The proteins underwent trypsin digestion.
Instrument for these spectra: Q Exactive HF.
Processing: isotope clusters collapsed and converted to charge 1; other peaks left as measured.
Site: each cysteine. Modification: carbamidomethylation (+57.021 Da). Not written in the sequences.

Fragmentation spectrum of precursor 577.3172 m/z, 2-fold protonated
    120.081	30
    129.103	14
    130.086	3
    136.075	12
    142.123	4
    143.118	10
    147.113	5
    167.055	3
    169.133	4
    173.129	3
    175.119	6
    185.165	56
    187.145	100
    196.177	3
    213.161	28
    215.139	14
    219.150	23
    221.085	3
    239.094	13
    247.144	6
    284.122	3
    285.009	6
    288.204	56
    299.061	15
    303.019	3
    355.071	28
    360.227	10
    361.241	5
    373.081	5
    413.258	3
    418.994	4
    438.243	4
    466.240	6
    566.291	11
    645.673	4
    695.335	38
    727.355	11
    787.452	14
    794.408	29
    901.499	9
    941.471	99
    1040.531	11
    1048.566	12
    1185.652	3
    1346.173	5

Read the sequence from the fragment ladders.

Since the precursor at m/z 577.3172 has charge 2+, its neutral mass is 1152.620 Da.

y ladder as read from the C-terminus, with water plus a proton (19.018) as the base:
y1 175.119: +156.101 = R
y2 288.204: +113.085 = L/I
y4 566.291: +278.087 = a gap that could be D + Y, or M + M(+15.99)
y5 695.335: +129.044 = E
y6 794.408: +99.073 = V
y7 941.471: +147.063 = F
y8 1040.531: +99.060 = V
Step from the final y ion to the whole peptide (MH+): 113.10 = L/I

b series, reading in from the N-terminus, initial value a proton (1.007):
b2 213.161: +212.154 = a gap that could be L/I + V
b3 360.227: +147.066 = F

From these steps alone: LVFVE[gap 278.087]LR. Read L as L or I.

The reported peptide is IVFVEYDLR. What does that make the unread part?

YD accounts for the 278.087 gap (calc. 278.090).
The whole peptide comes to 1152.618 Da, against 1152.620 measured.

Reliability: confident
Peak annotations:
- Imm-F, 120.081
- Imm-Y, 136.075
- y1, 175.119
- a2, 185.165
- b2, 213.161
- int VF-CO, 219.150
- int VF, 247.144
- y2, 288.204
- b3, 360.227
- y4, 566.291
- y5, 695.335
- y6, 794.408
- y7, 941.471
- y8, 1040.531